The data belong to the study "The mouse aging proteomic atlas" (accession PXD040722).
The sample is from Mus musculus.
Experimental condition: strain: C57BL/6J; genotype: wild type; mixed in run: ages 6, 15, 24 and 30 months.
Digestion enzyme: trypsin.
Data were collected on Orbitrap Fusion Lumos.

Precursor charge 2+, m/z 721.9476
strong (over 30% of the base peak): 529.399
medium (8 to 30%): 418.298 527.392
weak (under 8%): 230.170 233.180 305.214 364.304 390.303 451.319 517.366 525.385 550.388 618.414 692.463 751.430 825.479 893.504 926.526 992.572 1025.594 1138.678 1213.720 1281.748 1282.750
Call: (tmtpro)-LISPW(kyn)SK(tmtpro)
ID confidence: 25%
Fragment ions:
  305.214 whole tag
  390.303 a1
  418.298 b1
  451.319 y1
  618.414 b3
  825.479 y4
  992.572 b6
  1025.594 y6